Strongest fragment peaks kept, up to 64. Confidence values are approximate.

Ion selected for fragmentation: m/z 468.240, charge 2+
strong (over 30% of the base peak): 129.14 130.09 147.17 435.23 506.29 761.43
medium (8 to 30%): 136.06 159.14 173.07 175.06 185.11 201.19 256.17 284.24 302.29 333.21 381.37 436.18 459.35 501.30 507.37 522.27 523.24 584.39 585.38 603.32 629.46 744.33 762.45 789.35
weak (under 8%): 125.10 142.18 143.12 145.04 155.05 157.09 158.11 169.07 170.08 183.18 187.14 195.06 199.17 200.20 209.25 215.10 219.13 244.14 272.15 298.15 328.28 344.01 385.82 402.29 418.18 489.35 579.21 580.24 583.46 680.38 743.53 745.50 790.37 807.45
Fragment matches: y1 +K (147.17); y2 +W (333.21); y4 +AP (501.30); b3 +RYD (435.23); b4 +A (506.29); b5 +P (603.32); b6 +W (789.35); y1-NH3 (130.09); y6-H2O++ (381.37); b3-NH3 (418.18); a1 or y1-H2O (129.14); b5++ or b2-H2O (302.29); a6 or y6-H2O (761.43); precursor-H2O++ (459.35); Imm-Y (136.06); Imm-W (159.14); b3 isotope (436.18); b4 isotope (507.37); b6 isotope (790.37)
Putative peptide: RYDAPWK (confidence 0.95)
PTMs: none | Calculated mass: 934.4661 Da | Matched intensity: 59% | Backbone bonds with an ion: 4 of 6 | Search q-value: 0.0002 | Neutral mass: 934.465 Da | Order not shown by the fragments: R1-D3

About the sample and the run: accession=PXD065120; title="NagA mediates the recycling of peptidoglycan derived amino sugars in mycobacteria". The sample was sourced from Mycolicibacterium smegmatis. Sample details: material: whole cells; medium: Middlebrook 7H9; time: mid-exponential phase (OD600 0.8); genotype: wild type. Digested with trypsin. The instrument was Orbitrap Fusion. Fragment masses are of low resolution, good to about 0.5 m/z.